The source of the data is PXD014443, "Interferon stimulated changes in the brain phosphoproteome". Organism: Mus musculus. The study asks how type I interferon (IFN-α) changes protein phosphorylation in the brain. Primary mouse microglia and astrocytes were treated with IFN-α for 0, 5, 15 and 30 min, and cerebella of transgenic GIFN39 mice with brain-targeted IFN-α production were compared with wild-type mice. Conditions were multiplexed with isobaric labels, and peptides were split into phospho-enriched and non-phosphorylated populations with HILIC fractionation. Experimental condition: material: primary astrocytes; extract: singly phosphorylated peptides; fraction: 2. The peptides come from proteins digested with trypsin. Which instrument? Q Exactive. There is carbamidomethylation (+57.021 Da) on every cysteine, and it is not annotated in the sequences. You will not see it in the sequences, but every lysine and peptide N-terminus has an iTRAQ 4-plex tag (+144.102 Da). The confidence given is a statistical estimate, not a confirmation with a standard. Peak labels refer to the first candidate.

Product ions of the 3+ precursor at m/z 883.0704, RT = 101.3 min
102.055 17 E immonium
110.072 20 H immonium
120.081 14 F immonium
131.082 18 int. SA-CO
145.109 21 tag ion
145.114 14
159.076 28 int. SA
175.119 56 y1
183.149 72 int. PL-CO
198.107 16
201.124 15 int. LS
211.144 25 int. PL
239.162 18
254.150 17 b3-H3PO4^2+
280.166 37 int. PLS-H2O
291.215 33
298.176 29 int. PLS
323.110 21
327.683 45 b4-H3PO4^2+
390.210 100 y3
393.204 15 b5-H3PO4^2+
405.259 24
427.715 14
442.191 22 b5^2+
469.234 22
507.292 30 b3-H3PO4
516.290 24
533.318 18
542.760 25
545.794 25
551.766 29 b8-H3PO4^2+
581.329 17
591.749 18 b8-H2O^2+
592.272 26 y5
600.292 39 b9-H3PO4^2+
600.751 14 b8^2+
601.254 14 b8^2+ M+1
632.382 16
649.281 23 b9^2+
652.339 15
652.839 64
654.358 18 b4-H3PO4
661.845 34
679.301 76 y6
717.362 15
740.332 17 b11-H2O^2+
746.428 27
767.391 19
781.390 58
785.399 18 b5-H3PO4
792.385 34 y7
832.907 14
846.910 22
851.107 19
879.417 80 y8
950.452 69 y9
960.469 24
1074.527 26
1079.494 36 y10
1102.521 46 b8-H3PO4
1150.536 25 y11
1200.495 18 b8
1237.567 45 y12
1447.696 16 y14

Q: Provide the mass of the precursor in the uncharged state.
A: Using (m/z − 1.00728) × 3, the mass is 2646.189 Da.

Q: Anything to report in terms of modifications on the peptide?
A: Yes, the peptide is modified: phosphorylation on S3.

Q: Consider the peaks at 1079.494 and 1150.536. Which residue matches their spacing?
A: Observed difference: 71.042. Matching residue: alanine (A). Residue mass: 71.037.

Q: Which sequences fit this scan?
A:
  RHS(ph)FMSTEPLSAEASLSSDSQR - very high

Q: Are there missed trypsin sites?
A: 1, namely after R1.

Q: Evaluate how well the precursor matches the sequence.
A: The error is +1.0 ppm, given a calculated m/z of 883.0695.

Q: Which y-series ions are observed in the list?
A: y1, y3, y5, y6, y7, y8, y9, y10, y11, y12 and y14.